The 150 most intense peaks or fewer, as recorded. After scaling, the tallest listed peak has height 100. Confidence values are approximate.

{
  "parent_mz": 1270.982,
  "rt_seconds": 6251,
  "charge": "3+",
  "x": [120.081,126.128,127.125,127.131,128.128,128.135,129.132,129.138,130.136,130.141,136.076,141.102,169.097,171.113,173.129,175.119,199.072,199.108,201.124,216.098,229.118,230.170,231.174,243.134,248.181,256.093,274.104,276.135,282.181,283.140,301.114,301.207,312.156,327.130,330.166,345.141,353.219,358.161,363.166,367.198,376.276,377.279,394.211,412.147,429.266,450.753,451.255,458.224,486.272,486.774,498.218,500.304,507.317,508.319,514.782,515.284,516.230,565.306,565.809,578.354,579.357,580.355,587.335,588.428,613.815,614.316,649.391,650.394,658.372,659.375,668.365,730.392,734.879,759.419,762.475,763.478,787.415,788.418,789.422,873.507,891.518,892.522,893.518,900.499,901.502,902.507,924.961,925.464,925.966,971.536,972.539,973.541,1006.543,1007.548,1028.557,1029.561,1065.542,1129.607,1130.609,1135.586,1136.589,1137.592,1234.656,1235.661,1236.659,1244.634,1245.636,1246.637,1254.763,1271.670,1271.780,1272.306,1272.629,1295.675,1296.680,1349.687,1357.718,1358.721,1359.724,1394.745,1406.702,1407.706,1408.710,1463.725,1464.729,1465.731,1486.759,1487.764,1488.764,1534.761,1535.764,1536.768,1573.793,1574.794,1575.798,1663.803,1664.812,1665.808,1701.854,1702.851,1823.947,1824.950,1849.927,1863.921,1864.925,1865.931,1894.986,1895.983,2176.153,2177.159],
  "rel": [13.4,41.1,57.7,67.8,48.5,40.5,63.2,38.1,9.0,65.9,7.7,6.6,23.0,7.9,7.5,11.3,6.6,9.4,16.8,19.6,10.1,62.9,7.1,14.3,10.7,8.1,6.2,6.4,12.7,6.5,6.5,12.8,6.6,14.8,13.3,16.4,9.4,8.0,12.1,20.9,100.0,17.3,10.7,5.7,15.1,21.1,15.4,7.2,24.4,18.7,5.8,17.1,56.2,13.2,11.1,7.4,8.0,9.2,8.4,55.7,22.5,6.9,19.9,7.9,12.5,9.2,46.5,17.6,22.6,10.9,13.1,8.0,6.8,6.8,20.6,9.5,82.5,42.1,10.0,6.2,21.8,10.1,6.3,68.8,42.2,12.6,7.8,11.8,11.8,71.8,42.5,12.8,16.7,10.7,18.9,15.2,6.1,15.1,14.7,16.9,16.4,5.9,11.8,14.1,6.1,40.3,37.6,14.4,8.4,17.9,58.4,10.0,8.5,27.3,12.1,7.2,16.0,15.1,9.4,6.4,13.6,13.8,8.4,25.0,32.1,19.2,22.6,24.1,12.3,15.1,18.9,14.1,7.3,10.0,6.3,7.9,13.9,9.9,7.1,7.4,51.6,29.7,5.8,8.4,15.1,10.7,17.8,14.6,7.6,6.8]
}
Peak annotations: 120.081 Imm-F | 126.128 reporter ion | 127.125 reporter ion | 127.131 reporter ion | 128.128 reporter ion | 128.135 reporter ion | 129.132 reporter ion | 129.138 reporter ion | 130.136 reporter ion | 130.141 reporter ion | 173.129 int. SL-CO | 201.124 int. SL | 216.098 int. SQ | 229.118 int. DL | 230.170 tag ion | 231.174 tag ion isotope | 243.134 int. EL | 256.093 int. GTD-H2O | 274.104 int. GTD | 276.135 int. QF | 301.114 int. AGGD | 301.207 b1+ | 312.156 int. TDL-H2O | 327.130 int. ESQ-H2O | 330.166 int. TDL | 345.141 int. ESQ | 358.161 int. DLE | 363.166 int. SQF | 376.276 y1+ | 377.279 y1+ isotope | 429.266 b2+ | 458.224 int. LESQ | 500.304 b3+ | 507.317 y2+ | 508.319 y2+ isotope | 578.354 y3+ | 579.357 y3+ isotope | 587.335 b4+ | 649.391 y4+ | 650.394 y4+ isotope | 658.372 b5+ | 659.375 b5+ isotope | 759.419 a6+ | 762.475 y5+ | 763.478 y5+ isotope | 787.415 b6+ | 788.418 b6+ isotope | 789.422 b6+ 2nd isotope | 873.507 y6-H2O+ | 891.518 y6+ | 892.522 y6+ isotope | 893.518 y6+ 2nd isotope | 900.499 b7+ | 901.502 b7+ isotope | 902.507 b7+ 2nd isotope | 971.536 b8+ | 972.539 b8+ isotope | 973.541 b8+ 2nd isotope | 1006.543 y7+ | 1007.548 y7+ isotope | 1028.557 b9+ | 1029.561 b9+ isotope | 1129.607 b10+ | 1130.609 b10+ isotope | 1135.586 y8+ | 1136.589 y8+ isotope | 1137.592 y8+ 2nd isotope | 1234.656 y9+ | 1235.661 y9+ isotope | 1236.659 y9+ 2nd isotope | 1244.634 b11+ | 1245.636 b11+ isotope | 1246.637 b11+ 2nd isotope | 1349.687 y10+ | 1357.718 b12+ | 1358.721 b12+ isotope | 1359.724 b12+ 2nd isotope | 1406.702 y11+ | 1407.706 y11+ isotope | 1408.710 y11+ 2nd isotope | 1463.725 y12+ | 1464.729 y12+ isotope | 1465.731 y12+ 2nd isotope | 1486.759 b13+ | 1487.764 b13+ isotope | 1488.764 b13+ 2nd isotope | 1534.761 y13+ | 1535.764 y13+ isotope | 1536.768 y13+ 2nd isotope | 1573.793 b14+ | 1574.794 b14+ isotope | 1575.798 b14+ 2nd isotope | 1663.803 y14+ | 1664.812 y14+ isotope | 1665.808 y14+ 2nd isotope | 1701.854 b15+ | 1702.851 b15+ isotope | 1863.921 y16+ | 1864.925 y16+ isotope | 1865.931 y16+ 2nd isotope
Matches:
- [TMT6plex]-AQASAELAGTDLESQFVSLEAGGDVEDELAAMK[TMT6plex] (very strong, 99%)
PTMs: a TMT 6/10/11-plex tag on the N-terminus and a TMT 6/10/11-plex tag on K33; Elemental formula: C157[13C]8H266N38[15N]2O60S; Explained intensity: 77%; Bonds covered: 30 of 32; From protein: Membrane-associated 30 kD protein-like (Synpcc7942_0794, Q31Q43); Residues: 182-214; Residues whose order the peaks leave open: F16-V17, S18-L19

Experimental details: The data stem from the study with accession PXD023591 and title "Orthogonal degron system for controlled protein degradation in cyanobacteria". Sample source (organism): Synechococcus elongatus PCC 7942 = FACHB-805. Conditions of this sample: strain: PCC 7942; method: TMT labelling, nanoLC-MS/MS Q Exactive HF-X, HCD DDA; mixed conditions: uninduced, 2 h induced, 4 h induced degron system (3 replicates each). The peptides result from digestion with trypsin.